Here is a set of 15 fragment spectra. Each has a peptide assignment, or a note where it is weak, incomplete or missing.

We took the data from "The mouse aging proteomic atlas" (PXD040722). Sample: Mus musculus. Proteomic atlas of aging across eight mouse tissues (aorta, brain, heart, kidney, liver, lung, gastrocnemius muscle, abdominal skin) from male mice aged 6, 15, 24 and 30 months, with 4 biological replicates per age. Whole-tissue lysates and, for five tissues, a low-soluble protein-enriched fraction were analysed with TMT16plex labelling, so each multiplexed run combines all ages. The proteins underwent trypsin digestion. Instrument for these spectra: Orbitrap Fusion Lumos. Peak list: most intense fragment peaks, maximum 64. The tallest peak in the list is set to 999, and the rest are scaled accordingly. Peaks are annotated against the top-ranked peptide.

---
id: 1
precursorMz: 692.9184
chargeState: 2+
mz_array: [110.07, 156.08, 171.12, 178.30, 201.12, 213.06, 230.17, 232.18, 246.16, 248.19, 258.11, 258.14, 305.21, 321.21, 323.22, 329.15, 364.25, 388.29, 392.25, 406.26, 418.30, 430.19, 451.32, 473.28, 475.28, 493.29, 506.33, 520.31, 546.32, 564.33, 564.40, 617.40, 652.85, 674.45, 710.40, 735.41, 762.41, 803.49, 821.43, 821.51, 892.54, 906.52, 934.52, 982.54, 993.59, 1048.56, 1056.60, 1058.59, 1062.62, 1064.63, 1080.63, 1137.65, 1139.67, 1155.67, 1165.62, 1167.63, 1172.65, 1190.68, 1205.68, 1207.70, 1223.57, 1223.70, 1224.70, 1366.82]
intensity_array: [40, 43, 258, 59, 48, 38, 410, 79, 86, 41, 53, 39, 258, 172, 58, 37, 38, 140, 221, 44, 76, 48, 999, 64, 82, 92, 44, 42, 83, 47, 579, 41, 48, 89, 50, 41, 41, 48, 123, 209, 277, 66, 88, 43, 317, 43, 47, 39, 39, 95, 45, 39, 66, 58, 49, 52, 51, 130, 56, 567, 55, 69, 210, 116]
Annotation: [(258.11, "internal EQ"), (305.21, "cleaved tag"), (329.15, "internal AEQ"), (364.25, "a1"), (392.25, "b1"), (430.19, "internal TAEQ"), (451.32, "y1"), (475.28, "b2-H2O"), (493.29, "b2"), (546.32, "b3-H2O"), (564.33, "b3"), (564.40, "y2"), (674.45, "y3-H2O"), (803.49, "y4-H2O"), (821.43, "b5"), (821.51, "y4"), (892.54, "y5"), (906.52, "a6"), (934.52, "b6"), (993.59, "y6")]
Peptide call: (+304.21)-STAEQLK(+304.21)
Estimated probability: 95%
Modified residues: a TMTpro tag on the N-terminus and a TMTpro tag on K7 | Formula: C48[13C]14H107N11[15N]4O19 | Theoretical neutral mass: 1383.8219 Da | Precursor mass error: +0.3 ppm | Share of listed intensity explained: 49% | From protein: Hmmr protein (Hmmr, Q8VDR2) | Neutral mass: 1383.822 Da | Stretches of unproven order: E4-Q5

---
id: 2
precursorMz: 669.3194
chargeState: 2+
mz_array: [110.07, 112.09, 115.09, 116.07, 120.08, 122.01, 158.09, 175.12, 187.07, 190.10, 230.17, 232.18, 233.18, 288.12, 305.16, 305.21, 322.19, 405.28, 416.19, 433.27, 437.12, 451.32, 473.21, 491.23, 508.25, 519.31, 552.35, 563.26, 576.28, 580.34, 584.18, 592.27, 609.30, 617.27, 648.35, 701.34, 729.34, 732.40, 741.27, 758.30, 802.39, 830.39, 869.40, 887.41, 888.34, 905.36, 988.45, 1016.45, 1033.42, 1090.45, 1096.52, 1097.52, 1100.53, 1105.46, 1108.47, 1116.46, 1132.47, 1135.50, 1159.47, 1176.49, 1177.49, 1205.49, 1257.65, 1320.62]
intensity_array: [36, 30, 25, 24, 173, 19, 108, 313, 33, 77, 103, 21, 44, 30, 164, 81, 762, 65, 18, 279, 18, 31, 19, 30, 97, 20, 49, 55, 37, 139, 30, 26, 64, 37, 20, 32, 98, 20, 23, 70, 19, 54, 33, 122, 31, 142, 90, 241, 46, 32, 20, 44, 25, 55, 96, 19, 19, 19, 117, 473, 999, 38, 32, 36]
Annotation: [(112.09, "imm R-NH3"), (120.08, "imm F"), (158.09, "y1-NH3"), (175.12, "y1"), (187.07, "internal GE"), (288.12, "internal TGE"), (305.16, "y2-NH3"), (305.21, "cleaved tag"), (322.19, "y2"), (405.28, "a1"), (433.27, "b1"), (437.12, "internal C[+45.9877]TGE"), (491.23, "y4-NH3"), (508.25, "y4"), (552.35, "a2"), (580.34, "b2"), (592.27, "y5-NH3"), (609.30, "y5"), (701.34, "a3"), (729.34, "b3"), (741.27, "y6-NH3"), (758.30, "y6"), (802.39, "a4"), (830.39, "b4"), (869.40, "b5-H2O"), (887.41, "b5"), (888.34, "y7-NH3"), (905.36, "y7"), (988.45, "a6"), (1016.45, "b6")]
Peptide call: [+304.2071]-QFC[+45.9877]TGEFR
Estimated probability: 90%
Neutral mass: 1336.624 Da

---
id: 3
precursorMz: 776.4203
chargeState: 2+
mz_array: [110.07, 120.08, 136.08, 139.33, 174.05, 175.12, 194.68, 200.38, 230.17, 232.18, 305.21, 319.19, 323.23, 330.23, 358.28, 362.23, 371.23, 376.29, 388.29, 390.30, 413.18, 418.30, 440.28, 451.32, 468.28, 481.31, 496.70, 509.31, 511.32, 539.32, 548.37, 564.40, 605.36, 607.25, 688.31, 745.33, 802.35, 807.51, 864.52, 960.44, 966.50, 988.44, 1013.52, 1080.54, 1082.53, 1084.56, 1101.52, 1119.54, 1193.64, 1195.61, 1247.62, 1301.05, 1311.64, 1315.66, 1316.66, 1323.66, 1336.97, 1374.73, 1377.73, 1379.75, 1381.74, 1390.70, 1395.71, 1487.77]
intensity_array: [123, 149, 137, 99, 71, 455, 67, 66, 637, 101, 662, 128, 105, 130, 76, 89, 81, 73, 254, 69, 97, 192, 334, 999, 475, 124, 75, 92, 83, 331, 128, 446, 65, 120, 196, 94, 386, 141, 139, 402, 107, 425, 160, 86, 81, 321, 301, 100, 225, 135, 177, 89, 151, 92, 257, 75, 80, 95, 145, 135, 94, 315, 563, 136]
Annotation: [(136.08, "imm Y"), (305.21, "cleaved tag"), (440.28, "a1"), (451.32, "y1"), (468.28, "b1"), (511.32, "a2"), (539.32, "b2"), (564.40, "y2"), (688.31, "b3"), (745.33, "b4"), (802.35, "b5"), (807.51, "y4"), (864.52, "y5"), (960.44, "a6"), (988.44, "b6"), (1013.52, "y6"), (1084.56, "y7"), (1101.52, "b7")]
Peptide call: [+304.2071]-YAC[+45.9877]GGWLK[+304.2071]
Estimated probability: 70%
Runners-up: [+304.2071]-YAC[+45.9877]GGWIK[+304.2071] 20%
These differ only by I and L, which have the same mass.
Neutral mass: 1550.826 Da

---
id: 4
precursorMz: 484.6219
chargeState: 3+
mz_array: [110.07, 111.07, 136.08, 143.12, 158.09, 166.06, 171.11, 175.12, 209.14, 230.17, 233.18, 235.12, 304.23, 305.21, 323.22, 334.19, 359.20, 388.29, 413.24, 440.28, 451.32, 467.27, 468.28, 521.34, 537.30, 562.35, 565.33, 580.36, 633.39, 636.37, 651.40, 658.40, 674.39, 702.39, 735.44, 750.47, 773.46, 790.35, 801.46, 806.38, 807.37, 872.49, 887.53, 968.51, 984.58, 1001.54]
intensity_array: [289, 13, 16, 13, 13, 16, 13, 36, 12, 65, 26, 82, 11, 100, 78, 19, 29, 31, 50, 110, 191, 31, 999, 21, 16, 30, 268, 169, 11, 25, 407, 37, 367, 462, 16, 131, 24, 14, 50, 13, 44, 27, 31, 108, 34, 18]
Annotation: [(110.07, "imm H"), (111.07, "imm H 13C"), (136.08, "imm Y"), (143.12, "internal VA-CO"), (171.11, "internal VA"), (235.12, "internal PH"), (305.21, "cleaved tag"), (334.19, "internal PHV"), (440.28, "a1"), (451.32, "y1"), (468.28, "b1"), (562.35, "y2-H2O"), (565.33, "b2"), (580.36, "y2"), (633.39, "y3-H2O"), (651.40, "y3"), (674.39, "a3"), (702.39, "b3"), (750.47, "y4"), (773.46, "a4"), (801.46, "b4"), (872.49, "b5"), (887.53, "y5"), (984.58, "y6"), (1001.54, "b6")]
Peptide call: (+304.21)-YPHVAEK(+304.21)
Estimated probability: 99%
Modified residues: a TMTpro tag on the N-terminus and a TMTpro tag on K7 | Formula: C55[13C]14H108N12[15N]4O17 | Theoretical neutral mass: 1450.8429 Da | Precursor mass error: +0.6 ppm | Share of listed intensity explained: 85% | Neutral mass: 1450.844 Da | Stretches of unproven order: none

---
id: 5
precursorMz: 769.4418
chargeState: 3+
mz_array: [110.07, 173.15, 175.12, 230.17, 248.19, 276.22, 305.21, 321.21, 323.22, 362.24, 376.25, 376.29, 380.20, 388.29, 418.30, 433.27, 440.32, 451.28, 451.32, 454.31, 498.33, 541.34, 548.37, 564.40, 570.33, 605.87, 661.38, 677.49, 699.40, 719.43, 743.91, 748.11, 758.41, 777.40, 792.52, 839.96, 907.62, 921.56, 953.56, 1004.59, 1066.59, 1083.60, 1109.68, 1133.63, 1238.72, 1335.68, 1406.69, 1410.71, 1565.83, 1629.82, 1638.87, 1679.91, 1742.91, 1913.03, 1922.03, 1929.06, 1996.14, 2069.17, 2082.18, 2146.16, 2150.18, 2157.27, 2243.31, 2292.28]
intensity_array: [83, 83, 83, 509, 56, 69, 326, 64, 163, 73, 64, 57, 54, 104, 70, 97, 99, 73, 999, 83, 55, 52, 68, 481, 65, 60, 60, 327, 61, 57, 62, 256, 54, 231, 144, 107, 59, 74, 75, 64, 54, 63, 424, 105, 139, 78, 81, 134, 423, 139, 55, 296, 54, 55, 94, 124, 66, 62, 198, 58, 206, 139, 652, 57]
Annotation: [(305.21, "cleaved tag"), (362.24, "b1"), (451.32, "y1"), (454.31, "b3++"), (564.40, "y2"), (677.49, "y3"), (748.11, "prec-CH4SO+++"), (792.52, "y4"), (907.62, "b3"), (921.56, "y5"), (1004.59, "y6-CH4SO"), (1109.68, "b5"), (1133.63, "y7-CH4SO"), (1238.72, "b6"), (1565.83, "b9-CH4SO"), (1629.82, "b9"), (1742.91, "b10")]
Peptide call: (+304.21)-GK(+304.21)ISDEM(+15.99)EDIIK(+304.21)
Estimated probability: 99%
Modified residues: a TMTpro tag on the N-terminus, a TMTpro tag on K2, oxidation on M7 and a TMTpro tag on K12 | Formula: C82[13C]21H175N17[15N]6O32S | Theoretical neutral mass: 2305.3021 Da | Precursor mass error: +0.6 ppm | Share of listed intensity explained: 44% | From protein: Gamma-glutamylcyclotransferase (Ggct, Q9D7X8) | Neutral mass: 2305.304 Da | Stretches of unproven order: K2-I3, S4-D5

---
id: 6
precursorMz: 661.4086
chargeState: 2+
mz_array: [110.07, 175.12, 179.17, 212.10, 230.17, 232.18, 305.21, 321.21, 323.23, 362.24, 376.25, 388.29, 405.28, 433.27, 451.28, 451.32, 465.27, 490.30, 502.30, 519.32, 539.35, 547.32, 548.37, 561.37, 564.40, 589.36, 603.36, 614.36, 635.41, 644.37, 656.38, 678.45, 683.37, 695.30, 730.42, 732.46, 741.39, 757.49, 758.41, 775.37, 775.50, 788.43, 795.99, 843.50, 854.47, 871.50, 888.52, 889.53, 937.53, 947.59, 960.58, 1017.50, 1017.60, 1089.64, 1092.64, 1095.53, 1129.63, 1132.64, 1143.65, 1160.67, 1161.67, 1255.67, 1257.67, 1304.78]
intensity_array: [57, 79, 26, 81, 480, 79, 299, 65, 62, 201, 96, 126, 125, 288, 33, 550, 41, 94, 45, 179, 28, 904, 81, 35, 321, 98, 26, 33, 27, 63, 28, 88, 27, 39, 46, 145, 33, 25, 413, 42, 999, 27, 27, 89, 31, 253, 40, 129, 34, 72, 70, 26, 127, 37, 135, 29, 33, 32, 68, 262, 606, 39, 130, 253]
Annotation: [(212.10, "internal NP"), (305.21, "cleaved tag"), (362.24, "b1"), (405.28, "a2"), (433.27, "b2"), (451.32, "y1"), (519.32, "a3"), (547.32, "b3"), (564.40, "y2"), (644.37, "b4"), (678.45, "y3"), (730.42, "a5"), (741.39, "b5-NH3"), (757.49, "y4-H2O"), (758.41, "b5"), (775.50, "y4"), (843.50, "a6"), (854.47, "b6-NH3"), (871.50, "b6"), (889.53, "y5"), (960.58, "y6")]
Peptide call: (+304.21)-GANPNLK(+304.21)
Estimated probability: 99%
Modified residues: a TMTpro tag on the N-terminus and a TMTpro tag on K7 | Formula: C46[13C]14H102N12[15N]4O16 | Theoretical neutral mass: 1320.8011 Da | Precursor mass error: +1.2 ppm | Share of listed intensity explained: 57% | From protein: Cyclin-dependent kinase 4 inhibitor C (Cdkn2c, Q60772) | Neutral mass: 1320.803 Da | Stretches of unproven order: none

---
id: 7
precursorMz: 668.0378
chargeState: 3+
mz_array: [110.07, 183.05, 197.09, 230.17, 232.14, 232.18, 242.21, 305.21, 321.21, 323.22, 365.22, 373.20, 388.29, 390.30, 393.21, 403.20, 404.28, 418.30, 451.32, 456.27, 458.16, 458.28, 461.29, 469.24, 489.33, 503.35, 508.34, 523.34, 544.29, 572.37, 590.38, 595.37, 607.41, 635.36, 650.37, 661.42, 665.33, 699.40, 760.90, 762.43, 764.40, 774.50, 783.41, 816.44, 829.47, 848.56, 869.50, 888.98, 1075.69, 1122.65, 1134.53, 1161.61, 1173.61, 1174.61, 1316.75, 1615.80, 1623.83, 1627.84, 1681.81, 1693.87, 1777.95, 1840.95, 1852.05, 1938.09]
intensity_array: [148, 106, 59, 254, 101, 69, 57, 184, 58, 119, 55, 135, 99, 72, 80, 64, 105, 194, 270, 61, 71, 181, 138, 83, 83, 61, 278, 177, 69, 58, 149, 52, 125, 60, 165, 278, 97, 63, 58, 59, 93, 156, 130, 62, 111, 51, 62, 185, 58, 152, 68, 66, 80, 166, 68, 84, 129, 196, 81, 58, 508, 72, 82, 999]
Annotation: [(305.21, "cleaved tag"), (390.30, "a1"), (418.30, "b1"), (451.32, "y1"), (489.33, "b2"), (508.34, "y2"), (590.38, "a3"), (607.41, "y3"), (816.44, "b5-CH4SO"), (1122.65, "y7"), (1134.53, "b7-NH3")]
Peptide call: (+304.21)-LAEM(+15.99)DRDLMVGK(+304.21)
Estimated probability: 90%
Runners-up: (+304.21)-LAEMDRDLM(+15.99)VGK(+304.21) 5%
The fragments leave the site open.
Modified residues: a TMTpro tag on the N-terminus, oxidation on M4 and a TMTpro tag on K12 | Formula: C73[13C]14H150N18[15N]4O26S2 | Theoretical neutral mass: 2001.0884 Da | Precursor mass error: +1.6 ppm | Share of listed intensity explained: 20% | From protein: Protein LZIC (Lzic, Q8K3C3) | Neutral mass: 2001.092 Da | Stretches of unproven order: E3-D5, R6-M9

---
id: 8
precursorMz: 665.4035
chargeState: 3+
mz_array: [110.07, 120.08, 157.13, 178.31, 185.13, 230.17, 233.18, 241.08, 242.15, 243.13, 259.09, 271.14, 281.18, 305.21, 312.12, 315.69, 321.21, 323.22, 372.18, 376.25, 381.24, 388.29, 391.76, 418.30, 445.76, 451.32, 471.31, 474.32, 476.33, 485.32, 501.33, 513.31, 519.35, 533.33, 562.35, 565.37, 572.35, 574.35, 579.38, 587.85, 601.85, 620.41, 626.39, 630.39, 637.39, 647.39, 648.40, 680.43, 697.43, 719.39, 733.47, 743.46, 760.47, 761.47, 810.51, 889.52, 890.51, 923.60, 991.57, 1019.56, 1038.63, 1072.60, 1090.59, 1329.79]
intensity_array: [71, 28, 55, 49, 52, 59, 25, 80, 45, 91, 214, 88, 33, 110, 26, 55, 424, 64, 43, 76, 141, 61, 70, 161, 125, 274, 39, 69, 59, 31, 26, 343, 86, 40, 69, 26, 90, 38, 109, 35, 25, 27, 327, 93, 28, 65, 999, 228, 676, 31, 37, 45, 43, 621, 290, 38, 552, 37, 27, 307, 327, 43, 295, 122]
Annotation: [(110.07, "imm H"), (305.21, "cleaved tag"), (376.25, "b1"), (451.32, "y1"), (485.32, "a2"), (513.31, "b2"), (562.35, "y2-NH3"), (579.38, "y2"), (626.39, "b3"), (680.43, "y3"), (697.43, "b4"), (810.51, "b5"), (923.60, "b6"), (1038.63, "b7")]
Peptide call: (+304.21)-AHLALIDYLTQK(+304.21)
Estimated probability: 99%
Modified residues: a TMTpro tag on the N-terminus and a TMTpro tag on K12 | Formula: C80[13C]14H154N18[15N]4O24 | Theoretical neutral mass: 1993.1857 Da | Precursor mass error: +1.5 ppm | Share of listed intensity explained: 33% | Neutral mass: 1993.189 Da | Stretches of unproven order: Y8-L9

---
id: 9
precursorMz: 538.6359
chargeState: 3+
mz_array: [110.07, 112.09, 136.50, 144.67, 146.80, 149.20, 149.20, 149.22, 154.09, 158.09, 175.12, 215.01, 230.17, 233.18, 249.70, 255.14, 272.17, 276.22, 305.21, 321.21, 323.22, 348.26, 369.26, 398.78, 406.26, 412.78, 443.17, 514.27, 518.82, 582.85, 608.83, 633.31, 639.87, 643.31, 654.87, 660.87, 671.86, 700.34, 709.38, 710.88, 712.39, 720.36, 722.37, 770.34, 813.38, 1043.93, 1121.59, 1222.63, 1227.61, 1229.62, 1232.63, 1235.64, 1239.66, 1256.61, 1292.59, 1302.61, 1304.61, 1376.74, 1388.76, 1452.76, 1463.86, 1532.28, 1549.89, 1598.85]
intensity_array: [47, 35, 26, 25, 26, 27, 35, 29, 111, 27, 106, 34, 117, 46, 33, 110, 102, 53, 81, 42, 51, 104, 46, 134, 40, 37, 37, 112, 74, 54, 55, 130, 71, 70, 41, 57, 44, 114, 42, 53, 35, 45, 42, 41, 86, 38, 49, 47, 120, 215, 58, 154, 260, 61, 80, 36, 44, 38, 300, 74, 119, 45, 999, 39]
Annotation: [(112.09, "imm R-NH3"), (158.09, "y1-NH3"), (175.12, "y1"), (255.14, "y2-NH3"), (272.17, "y2"), (305.21, "cleaved tag"), (369.26, "b1++"), (412.78, "b2++"), (514.27, "y4"), (643.31, "y5"), (671.86, "b6++"), (813.38, "y7-CH4SO")]
Peptide call: (+304.21)-K(+304.21)SM(+15.99)EQNPR
Estimated probability: 90%
Modified residues: a TMTpro tag on the N-terminus, a TMTpro tag on K1 and oxidation on M3 | Formula: C55[13C]14H118N16[15N]4O21S | Theoretical neutral mass: 1612.8852 Da | Precursor mass error: +0.4 ppm | Share of listed intensity explained: 16% | From protein: Myb-binding protein 1A (Mybbp1a, Q7TPV4) | Neutral mass: 1612.886 Da | Stretches of unproven order: Q5-N6

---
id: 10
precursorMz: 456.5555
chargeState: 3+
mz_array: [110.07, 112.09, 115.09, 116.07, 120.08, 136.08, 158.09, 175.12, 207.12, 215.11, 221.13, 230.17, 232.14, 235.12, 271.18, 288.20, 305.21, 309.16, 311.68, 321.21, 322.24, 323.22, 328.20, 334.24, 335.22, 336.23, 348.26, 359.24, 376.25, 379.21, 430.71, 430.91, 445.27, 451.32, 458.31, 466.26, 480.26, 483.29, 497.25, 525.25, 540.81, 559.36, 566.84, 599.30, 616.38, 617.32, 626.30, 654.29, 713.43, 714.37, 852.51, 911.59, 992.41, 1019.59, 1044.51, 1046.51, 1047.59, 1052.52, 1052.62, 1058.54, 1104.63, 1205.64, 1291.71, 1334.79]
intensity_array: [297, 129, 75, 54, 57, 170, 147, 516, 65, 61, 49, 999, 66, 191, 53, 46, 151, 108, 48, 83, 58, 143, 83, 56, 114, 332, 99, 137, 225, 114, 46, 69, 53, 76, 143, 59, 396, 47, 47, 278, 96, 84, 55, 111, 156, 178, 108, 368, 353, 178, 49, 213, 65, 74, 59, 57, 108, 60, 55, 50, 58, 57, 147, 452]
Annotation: [(110.07, "imm H"), (112.09, "imm R-NH3"), (120.08, "imm F"), (158.09, "y1-NH3"), (175.12, "y1"), (215.11, "y2-NH3"), (232.14, "y2"), (305.21, "cleaved tag"), (309.16, "y5++"), (348.26, "a1"), (376.25, "b1"), (379.21, "y3"), (480.26, "y4"), (497.25, "a2"), (525.25, "b2"), (599.30, "y5-H2O"), (617.32, "y5"), (626.30, "a3"), (654.29, "b3"), (714.37, "y6"), (992.41, "y8")]
Peptide call: [+304.2071]-AC[+45.9877]EPHTFGR
Estimated probability: 90%
From protein: Angiopoietin-1 receptor (Tek, Q02858) | Neutral mass: 1366.645 Da

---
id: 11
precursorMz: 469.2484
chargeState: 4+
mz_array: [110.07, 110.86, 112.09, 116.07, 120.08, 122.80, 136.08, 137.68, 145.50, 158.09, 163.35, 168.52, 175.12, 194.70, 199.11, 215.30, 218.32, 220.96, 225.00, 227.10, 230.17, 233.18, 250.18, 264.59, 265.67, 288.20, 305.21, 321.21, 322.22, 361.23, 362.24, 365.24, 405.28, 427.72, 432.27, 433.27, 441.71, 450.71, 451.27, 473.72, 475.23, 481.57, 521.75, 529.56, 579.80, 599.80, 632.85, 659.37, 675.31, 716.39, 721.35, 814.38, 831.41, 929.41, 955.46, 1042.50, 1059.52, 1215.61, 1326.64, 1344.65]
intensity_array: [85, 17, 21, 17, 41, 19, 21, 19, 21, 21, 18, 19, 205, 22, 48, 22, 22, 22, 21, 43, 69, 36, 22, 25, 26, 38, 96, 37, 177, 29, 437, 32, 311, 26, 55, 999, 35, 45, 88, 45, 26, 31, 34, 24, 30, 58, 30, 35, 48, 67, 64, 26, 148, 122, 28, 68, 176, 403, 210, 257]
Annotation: [(110.07, "imm H"), (112.09, "imm R-NH3"), (158.09, "y1-NH3"), (175.12, "y1"), (199.11, "internal PE-CO"), (227.10, "internal PE"), (288.20, "y2"), (305.21, "cleaved tag"), (362.24, "b1"), (405.28, "a2"), (433.27, "b2"), (473.72, "y7++"), (521.75, "y8-NH3++"), (579.80, "y9++"), (599.80, "y10-NH3++"), (659.37, "b4"), (675.31, "y5"), (716.39, "b5"), (721.35, "y12++"), (814.38, "y6-NH3"), (831.41, "y6"), (929.41, "y7-NH3"), (1042.50, "y8-NH3"), (1059.52, "y8"), (1215.61, "y10"), (1326.64, "y11-H2O"), (1344.65, "y11")]
Peptide call: [+304.2071]-GAPEGVIDRC[+45.9877]THIR
Estimated probability: 90%
From protein: Sarcoplasmic/endoplasmic reticulum calcium ATPase 2 (Atp2a2, O55143) | Neutral mass: 1872.964 Da

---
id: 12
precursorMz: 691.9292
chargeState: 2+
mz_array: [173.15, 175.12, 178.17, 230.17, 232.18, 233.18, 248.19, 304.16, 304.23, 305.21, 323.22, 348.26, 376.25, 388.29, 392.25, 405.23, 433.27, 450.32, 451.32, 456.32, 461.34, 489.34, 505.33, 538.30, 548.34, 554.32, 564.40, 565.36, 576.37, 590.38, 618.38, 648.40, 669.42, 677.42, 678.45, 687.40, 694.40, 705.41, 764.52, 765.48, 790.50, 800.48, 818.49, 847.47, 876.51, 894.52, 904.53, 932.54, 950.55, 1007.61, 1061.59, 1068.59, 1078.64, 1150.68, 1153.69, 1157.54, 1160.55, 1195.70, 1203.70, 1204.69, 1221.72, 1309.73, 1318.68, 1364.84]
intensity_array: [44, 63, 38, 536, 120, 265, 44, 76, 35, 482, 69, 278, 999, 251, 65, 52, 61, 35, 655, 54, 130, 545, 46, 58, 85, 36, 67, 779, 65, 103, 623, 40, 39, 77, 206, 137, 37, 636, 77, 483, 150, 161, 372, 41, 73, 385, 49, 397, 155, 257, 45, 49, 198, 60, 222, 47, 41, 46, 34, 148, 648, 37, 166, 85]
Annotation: [(305.21, "cleaved tag"), (348.26, "a1"), (376.25, "b1"), (451.32, "y1"), (461.34, "a2"), (489.34, "b2"), (548.34, "y2-NH3"), (565.36, "y2"), (590.38, "a3"), (618.38, "b3"), (677.42, "a4"), (678.45, "y3"), (687.40, "b4-H2O"), (705.41, "b4"), (765.48, "y4"), (790.50, "a5"), (800.48, "b5-H2O"), (818.49, "b5"), (876.51, "y5-H2O"), (894.52, "y5"), (932.54, "b6"), (1007.61, "y6")]
Peptide call: (+304.21)-AIESINK(+304.21)
Estimated probability: 50%
Runners-up: (+304.21)-ALESLNK(+304.21) 50%
These differ only by I and L, which have the same mass.
Neutral mass: 1381.844 Da

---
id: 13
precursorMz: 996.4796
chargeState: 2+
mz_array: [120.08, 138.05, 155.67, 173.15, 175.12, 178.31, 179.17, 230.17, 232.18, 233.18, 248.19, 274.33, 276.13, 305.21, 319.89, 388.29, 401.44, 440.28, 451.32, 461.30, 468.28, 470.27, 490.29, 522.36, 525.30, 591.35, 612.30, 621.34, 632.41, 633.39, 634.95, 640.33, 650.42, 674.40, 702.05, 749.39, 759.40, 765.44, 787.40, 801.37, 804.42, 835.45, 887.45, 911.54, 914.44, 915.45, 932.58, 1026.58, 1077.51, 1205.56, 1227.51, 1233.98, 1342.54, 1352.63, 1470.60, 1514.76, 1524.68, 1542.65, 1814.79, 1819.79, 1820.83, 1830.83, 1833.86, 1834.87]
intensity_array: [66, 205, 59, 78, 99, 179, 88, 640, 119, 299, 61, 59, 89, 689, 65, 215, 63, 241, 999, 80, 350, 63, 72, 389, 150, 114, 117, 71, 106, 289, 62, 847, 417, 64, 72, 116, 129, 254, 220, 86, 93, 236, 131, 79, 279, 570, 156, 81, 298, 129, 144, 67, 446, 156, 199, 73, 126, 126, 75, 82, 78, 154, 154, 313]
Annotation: [(120.08, "imm F"), (276.13, "internal FQ"), (305.21, "cleaved tag"), (440.28, "a1"), (451.32, "y1"), (468.28, "b1"), (522.36, "y2"), (525.30, "b2"), (632.41, "y3-H2O"), (633.39, "y3-NH3"), (640.33, "b3"), (650.42, "y3"), (759.40, "a4"), (765.44, "y4"), (787.40, "b4"), (887.45, "a5"), (914.44, "y5"), (915.45, "b5"), (1077.51, "y6"), (1205.56, "y7"), (1227.51, "b7"), (1342.54, "b8"), (1352.63, "y8"), (1470.60, "b9"), (1524.68, "y10")]
Peptide call: [+304.2071]-YGDFQYC[+45.9877]DQAK[+304.2071]
Estimated probability: 90%
From protein: E3 ubiquitin-protein ligase UBR2 (Ubr2, Q6WKZ8) | Neutral mass: 1990.945 Da

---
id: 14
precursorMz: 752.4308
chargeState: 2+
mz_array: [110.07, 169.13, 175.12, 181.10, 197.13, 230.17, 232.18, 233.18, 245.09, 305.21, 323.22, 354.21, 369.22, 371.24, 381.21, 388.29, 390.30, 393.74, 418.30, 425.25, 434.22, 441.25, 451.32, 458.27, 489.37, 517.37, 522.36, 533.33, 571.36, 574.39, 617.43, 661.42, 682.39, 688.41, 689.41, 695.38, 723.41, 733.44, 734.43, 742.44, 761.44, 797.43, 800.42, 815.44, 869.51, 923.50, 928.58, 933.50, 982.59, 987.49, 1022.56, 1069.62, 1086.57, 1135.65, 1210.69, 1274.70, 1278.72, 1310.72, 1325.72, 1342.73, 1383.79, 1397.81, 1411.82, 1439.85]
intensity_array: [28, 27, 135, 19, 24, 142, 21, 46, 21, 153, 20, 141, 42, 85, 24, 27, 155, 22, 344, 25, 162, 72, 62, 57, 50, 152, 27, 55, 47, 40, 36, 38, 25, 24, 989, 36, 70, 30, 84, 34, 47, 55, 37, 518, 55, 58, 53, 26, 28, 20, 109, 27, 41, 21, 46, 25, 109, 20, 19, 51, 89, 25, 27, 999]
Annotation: [(169.13, "internal PV-CO"), (175.12, "y1"), (197.13, "internal PV"), (245.09, "internal PM(+15.99)"), (305.21, "cleaved tag"), (354.21, "y3-NH3"), (371.24, "y3"), (390.30, "a1"), (418.30, "b1"), (441.25, "y4-NH3"), (458.27, "y4"), (489.37, "a2"), (517.37, "b2"), (571.36, "y5"), (574.39, "b3"), (661.42, "a4"), (689.41, "b4"), (797.43, "y7-H2O"), (815.44, "y7"), (869.51, "b6-CH4SO"), (923.50, "y9-CH4SO"), (933.50, "b6"), (982.59, "b7-CH4SO"), (987.49, "y9"), (1022.56, "y10-CH4SO"), (1069.62, "b8-CH4SO"), (1086.57, "y10")]
Peptide call: (+304.21)-LVGDPM(+15.99)ISPVR
Estimated probability: 99%
Modified residues: a TMTpro tag on the N-terminus and oxidation on M6 | Formula: C60[13C]7H115N15[15N]2O19S | Theoretical neutral mass: 1502.8451 Da | Precursor mass error: +1.3 ppm | Share of listed intensity explained: 57% | From protein: D-aspartate oxidase (Ddo, Q922Z0) | Neutral mass: 1502.847 Da | Stretches of unproven order: P5-M6, P9-V10

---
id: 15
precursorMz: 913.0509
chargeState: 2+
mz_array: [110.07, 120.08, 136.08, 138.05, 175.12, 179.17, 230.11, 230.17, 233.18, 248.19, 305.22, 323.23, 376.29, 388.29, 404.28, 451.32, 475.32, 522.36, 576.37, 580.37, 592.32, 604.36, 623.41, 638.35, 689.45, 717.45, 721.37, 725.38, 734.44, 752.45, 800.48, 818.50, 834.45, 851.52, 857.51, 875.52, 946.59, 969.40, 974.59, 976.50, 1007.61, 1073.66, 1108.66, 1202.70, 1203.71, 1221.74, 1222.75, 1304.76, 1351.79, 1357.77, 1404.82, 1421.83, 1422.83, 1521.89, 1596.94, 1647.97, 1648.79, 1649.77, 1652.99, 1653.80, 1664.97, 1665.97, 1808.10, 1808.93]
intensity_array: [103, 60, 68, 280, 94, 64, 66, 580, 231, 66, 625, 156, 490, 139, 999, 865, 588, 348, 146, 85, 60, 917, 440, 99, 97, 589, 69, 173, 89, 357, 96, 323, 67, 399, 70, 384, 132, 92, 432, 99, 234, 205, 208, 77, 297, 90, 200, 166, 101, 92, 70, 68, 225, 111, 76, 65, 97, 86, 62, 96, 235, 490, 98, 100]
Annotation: [(305.22, "cleaved tag"), (376.29, "a1"), (404.28, "b1"), (451.32, "y1"), (475.32, "b2"), (522.36, "y2"), (576.37, "a3"), (604.36, "b3"), (623.41, "y3"), (689.45, "a4"), (717.45, "b4"), (734.44, "y4-H2O"), (752.45, "y4"), (800.48, "b5-H2O"), (818.50, "b5"), (851.52, "y5"), (857.51, "b6-H2O"), (875.52, "b6"), (946.59, "a7"), (974.59, "b7"), (1007.61, "y7"), (1073.66, "b8"), (1108.66, "y8"), (1202.70, "b9"), (1221.74, "y9"), (1421.83, "y11")]
Peptide call: (+304.21)-VAEITGVVETAK(+304.21)
Estimated probability: 99%
Modified residues: a TMTpro tag on the N-terminus and a TMTpro tag on K12 | Formula: C69[13C]14H143N15[15N]4O25 | Theoretical neutral mass: 1824.0854 Da | Precursor mass error: +1.0 ppm | Share of listed intensity explained: 64% | From protein: RNA polymerase-associated protein RTF1 homolog (Rtf1, A2AQ19) | Neutral mass: 1824.087 Da | Stretches of unproven order: none